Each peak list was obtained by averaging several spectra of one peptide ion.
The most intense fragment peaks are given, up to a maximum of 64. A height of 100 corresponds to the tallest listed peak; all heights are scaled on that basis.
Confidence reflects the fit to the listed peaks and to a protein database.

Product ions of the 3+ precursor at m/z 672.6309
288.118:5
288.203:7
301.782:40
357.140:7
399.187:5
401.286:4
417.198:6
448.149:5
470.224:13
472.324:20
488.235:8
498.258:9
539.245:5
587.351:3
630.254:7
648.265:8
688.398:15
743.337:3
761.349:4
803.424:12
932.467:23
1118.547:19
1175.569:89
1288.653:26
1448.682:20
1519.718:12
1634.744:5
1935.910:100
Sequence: S(ph)ITDAC(cam)IGWEDTDALLR (moderate); else SIT(ph)DAC(cam)IGWEDTDALLR (very low)
Peaks accounted for (top candidate): y_2 288.203, y_3 401.286, y_4 472.324, y_5 587.351, y_6 688.398, y_7 803.424, y_8 932.467, y_9 1118.547, y_10 1175.569, y_11 1288.653, y_12 1448.682, y_13 1519.718, y_14 1634.744, b_4-H3PO4 399.187, b_5-H3PO4 470.224, b_6-H3PO4 630.254, b_7-H3PO4 743.337, int. TDA 288.118, int. TDAC(cam) 448.149

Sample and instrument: Material from Escherichia coli was analysed. For these spectra the fragmentation method was HCD.